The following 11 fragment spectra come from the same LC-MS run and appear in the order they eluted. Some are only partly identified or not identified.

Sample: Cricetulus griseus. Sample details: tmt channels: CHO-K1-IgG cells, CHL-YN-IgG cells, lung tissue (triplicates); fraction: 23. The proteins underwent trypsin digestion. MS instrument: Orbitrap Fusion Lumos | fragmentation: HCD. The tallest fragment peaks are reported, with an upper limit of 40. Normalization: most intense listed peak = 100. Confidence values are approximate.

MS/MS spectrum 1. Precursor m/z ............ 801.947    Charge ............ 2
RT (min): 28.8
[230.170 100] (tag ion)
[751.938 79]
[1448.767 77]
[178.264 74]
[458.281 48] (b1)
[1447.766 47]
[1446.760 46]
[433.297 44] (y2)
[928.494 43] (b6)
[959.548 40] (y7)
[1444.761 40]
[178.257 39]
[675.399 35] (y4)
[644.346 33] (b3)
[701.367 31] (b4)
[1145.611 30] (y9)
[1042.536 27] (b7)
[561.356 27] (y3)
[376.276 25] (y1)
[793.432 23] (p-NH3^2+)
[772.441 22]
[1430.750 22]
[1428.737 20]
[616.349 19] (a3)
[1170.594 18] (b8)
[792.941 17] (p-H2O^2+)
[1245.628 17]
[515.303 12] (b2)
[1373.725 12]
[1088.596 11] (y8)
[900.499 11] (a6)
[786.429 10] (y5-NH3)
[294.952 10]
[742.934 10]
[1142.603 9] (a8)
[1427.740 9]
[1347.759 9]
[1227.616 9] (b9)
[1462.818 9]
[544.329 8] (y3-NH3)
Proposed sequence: [TMT6plex]-K[Succinyl]GEGVQNQGK[TMT6plex]
Est. probability: 90%
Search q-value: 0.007; Residues the ladder does not order: V5-Q6

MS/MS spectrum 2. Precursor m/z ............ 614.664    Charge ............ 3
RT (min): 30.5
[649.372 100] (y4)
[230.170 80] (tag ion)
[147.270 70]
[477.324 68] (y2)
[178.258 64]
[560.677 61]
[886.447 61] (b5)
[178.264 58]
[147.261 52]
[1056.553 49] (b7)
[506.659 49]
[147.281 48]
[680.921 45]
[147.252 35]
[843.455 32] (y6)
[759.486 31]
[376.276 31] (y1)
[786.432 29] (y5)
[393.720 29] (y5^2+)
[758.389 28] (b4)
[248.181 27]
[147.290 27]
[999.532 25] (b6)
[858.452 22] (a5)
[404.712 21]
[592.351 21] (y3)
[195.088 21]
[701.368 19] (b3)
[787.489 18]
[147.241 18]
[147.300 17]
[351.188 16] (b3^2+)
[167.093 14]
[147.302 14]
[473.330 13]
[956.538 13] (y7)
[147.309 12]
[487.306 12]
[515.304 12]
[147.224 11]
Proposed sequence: [TMT6plex]-NEK[Succinyl]GQLGHGDTK[TMT6plex]
Est. probability: 90%
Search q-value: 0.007; Residues the ladder does not order: N1-K3

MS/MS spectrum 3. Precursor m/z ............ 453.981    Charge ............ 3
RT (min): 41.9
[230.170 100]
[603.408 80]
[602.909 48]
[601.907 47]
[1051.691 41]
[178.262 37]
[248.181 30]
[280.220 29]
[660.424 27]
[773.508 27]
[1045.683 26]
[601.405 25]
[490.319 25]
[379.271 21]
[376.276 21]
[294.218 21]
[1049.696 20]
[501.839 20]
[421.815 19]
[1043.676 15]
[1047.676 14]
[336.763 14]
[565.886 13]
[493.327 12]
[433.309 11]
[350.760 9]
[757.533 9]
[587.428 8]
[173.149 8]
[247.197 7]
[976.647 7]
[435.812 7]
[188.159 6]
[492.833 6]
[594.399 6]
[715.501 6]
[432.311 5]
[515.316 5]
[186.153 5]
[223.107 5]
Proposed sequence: unidentified

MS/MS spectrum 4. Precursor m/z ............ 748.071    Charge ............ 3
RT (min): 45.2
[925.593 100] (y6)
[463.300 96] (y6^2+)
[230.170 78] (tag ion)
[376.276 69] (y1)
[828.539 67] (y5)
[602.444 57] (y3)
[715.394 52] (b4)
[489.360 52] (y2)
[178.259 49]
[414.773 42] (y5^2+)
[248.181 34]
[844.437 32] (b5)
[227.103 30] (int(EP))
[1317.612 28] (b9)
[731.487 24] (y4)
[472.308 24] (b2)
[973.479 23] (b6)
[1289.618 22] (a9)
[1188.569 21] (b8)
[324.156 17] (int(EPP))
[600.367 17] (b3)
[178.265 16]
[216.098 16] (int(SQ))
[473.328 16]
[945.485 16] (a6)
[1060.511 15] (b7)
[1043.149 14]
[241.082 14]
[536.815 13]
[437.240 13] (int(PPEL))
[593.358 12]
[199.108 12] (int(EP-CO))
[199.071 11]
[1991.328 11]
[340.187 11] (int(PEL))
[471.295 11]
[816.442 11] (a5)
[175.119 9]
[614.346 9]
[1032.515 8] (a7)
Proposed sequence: K[TMT6plex]NQDEESQEPPELLK[TMT6plex]
Est. probability: 99%
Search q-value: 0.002; Residues the ladder does not order: K1-N2

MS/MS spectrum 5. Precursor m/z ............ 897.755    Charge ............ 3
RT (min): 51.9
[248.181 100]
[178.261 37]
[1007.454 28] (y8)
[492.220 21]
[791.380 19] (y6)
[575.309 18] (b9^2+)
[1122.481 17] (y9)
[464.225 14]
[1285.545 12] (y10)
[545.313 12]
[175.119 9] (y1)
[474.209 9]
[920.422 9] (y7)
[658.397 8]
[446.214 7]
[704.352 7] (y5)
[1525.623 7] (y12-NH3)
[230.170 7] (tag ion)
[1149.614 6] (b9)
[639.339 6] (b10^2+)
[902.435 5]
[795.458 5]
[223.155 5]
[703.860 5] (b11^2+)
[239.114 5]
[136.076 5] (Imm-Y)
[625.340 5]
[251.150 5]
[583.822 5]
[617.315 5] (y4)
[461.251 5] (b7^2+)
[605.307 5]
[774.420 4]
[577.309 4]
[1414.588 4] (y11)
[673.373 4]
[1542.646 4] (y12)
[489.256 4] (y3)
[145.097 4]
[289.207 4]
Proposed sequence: [TMT6plex]-Q[Ammonia-loss]AATHISLDQEYDSESSQQWR
Est. probability: 65%

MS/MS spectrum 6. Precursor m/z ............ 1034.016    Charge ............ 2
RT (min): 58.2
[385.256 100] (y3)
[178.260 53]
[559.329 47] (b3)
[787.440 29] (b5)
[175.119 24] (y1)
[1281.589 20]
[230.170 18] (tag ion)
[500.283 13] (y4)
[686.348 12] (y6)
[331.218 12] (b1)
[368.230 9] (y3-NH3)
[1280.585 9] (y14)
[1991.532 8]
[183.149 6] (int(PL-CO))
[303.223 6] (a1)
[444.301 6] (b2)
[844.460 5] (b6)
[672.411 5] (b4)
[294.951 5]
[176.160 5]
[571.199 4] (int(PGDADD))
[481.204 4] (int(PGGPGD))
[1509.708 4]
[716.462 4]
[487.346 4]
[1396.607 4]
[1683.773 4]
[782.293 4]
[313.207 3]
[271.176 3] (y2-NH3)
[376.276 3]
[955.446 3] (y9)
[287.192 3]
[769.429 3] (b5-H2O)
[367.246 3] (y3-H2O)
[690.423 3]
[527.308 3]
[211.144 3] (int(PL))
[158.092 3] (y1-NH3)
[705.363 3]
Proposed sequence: [TMT6plex]-TLDLN[Deamidated]GGPGGPGDADDPLR
Est. probability: 90%
Residues the ladder does not order: G7-G10, P11-D13, A14-D15, P17-L18

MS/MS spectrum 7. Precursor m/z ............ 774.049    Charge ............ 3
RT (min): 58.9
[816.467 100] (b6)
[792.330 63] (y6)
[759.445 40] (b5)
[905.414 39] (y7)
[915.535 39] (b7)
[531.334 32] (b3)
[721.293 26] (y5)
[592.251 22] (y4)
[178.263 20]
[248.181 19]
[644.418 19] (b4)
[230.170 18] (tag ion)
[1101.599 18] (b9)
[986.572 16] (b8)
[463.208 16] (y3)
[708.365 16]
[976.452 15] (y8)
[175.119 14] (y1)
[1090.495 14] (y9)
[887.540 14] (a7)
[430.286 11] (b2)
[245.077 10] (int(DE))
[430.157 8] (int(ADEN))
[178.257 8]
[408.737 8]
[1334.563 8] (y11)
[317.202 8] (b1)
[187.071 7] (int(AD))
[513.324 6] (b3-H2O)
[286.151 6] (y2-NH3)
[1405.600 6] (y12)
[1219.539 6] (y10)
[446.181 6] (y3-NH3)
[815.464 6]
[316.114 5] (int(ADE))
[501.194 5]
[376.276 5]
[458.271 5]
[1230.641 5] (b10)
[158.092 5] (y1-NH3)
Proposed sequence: [TMT6plex]-SLTIN[Deamidated]GVADENALAEEC[Carbamidomethyl]QR
Est. probability: 99%
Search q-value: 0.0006; Residues the ladder does not order: C17-Q18

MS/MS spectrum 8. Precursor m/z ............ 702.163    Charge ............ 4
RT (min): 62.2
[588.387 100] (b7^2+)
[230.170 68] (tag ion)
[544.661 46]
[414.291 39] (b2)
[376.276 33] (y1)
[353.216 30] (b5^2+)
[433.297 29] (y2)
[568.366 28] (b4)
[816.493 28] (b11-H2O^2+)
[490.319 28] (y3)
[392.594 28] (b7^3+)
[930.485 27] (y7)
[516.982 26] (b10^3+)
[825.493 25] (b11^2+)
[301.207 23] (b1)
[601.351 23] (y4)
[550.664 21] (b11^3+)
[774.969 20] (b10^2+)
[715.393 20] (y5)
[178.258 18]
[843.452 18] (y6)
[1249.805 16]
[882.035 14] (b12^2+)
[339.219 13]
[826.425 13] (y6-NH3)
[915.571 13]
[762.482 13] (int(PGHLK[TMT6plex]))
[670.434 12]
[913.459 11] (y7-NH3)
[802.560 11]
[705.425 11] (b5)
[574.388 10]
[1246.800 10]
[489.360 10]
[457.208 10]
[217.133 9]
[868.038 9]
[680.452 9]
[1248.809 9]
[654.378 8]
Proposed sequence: [TMT6plex]-ALPGHLK[TMT6plex]PFETLLSQNQ[Ammonia-loss]GGK[TMT6plex]
Est. probability: 50%
Close rivals: [TMT6plex]-ALPGHLK[TMT6plex]PFETLLSQN[Ammonia-loss]QGGK[TMT6plex], probability 20%

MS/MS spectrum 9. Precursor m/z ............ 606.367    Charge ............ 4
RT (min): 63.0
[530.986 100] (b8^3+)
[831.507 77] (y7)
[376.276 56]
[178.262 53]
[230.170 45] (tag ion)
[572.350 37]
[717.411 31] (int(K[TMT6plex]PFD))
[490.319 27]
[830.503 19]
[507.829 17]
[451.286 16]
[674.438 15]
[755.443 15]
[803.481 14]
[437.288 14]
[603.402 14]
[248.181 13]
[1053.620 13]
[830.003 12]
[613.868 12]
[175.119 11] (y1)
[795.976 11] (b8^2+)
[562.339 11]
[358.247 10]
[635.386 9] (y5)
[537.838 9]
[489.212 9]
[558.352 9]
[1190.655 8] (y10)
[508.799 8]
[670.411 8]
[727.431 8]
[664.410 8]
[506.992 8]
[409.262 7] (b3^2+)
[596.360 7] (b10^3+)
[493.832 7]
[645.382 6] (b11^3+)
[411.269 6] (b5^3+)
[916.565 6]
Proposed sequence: [TMT6plex]-K[TMT6plex]TEGK[TMT6plex]PFDPVFILSR isolated at M+1
Est. probability: 40%

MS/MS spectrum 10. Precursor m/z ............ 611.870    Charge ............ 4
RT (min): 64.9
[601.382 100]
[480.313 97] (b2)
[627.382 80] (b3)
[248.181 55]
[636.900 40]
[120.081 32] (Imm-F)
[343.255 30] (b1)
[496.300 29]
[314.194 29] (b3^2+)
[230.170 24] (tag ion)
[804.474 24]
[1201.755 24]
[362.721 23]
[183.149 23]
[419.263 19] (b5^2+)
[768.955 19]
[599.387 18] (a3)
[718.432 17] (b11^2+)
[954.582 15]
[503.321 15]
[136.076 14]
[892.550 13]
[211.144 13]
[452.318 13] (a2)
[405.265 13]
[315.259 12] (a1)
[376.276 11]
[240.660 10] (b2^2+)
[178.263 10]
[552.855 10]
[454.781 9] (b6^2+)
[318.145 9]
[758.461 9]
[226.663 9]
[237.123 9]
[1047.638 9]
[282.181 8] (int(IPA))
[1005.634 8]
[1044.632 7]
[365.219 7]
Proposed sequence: [TMT6plex]-LHFIPALIGPFLEVTLIPQP
Est. probability: 45%

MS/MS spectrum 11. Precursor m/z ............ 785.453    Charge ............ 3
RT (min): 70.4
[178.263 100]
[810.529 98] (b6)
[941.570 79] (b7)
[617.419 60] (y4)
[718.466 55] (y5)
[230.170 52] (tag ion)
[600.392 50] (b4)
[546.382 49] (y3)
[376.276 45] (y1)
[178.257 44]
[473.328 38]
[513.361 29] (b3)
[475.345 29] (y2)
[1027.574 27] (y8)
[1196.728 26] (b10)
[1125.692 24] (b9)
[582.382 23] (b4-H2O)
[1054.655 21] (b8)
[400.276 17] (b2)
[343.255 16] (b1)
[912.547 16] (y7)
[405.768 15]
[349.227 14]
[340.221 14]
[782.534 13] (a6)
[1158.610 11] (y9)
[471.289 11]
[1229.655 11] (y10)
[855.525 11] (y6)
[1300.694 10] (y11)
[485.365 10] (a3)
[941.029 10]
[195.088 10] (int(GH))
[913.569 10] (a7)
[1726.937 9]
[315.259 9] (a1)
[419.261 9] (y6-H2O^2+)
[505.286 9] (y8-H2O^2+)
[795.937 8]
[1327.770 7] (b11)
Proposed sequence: [TMT6plex]-LGISPLMLAAMN[Deamidated]GHTAAVK[TMT6plex]
Est. probability: 99%
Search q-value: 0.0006; Residues the ladder does not order: P5-L6